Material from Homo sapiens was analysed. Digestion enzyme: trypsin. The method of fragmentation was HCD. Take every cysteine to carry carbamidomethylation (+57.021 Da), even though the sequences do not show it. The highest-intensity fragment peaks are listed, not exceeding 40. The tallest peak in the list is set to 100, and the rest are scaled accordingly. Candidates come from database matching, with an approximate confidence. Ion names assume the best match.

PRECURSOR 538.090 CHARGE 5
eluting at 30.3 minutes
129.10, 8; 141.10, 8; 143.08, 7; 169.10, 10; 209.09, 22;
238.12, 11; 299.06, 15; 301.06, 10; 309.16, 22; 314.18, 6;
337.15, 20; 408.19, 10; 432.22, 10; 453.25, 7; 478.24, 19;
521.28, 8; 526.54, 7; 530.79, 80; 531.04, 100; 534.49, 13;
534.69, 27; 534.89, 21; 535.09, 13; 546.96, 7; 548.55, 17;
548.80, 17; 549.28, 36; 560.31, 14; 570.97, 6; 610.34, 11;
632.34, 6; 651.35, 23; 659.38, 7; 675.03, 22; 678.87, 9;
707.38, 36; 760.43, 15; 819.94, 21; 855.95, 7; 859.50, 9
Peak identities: 432.22 -> y3+, 560.31 -> y4+, 659.38 -> y5+, 760.43 -> y6+, 859.50 -> y7+, 610.34 -> y11++, 678.87 -> y12++, 819.94 -> y15++, 546.96 -> y15+++, 651.35 -> y19+++, 675.03 -> y20+++, 707.38 -> y21+++, 209.09 -> b2-NH3+, 337.15 -> b4-NH3+, 408.19 -> b5-NH3+, 478.24 -> b6-H2O+, 549.28 -> b7-H2O+, 534.49 -> precursor-H2O^5, 534.69 -> precursor-NH3^5, 141.10 -> int AP-CO, 143.08 -> int AA, 169.10 -> int AP, 314.18 -> int AGGK, 534.89 -> precursor-NH3^5 M+1, 535.09 -> precursor-NH3^5 M+2
ID: QPGAAAAPAGGKAPGQHGGFVVTVKQER
Est. probability: 90%
PTMs: none | Theoretical neutral mass: 2685.4099 Da | Explained intensity: 55% | Bonds covered: 11 of 27 | Protein's organism: Homo sapiens | Precursor neutral mass: 2685.414 Da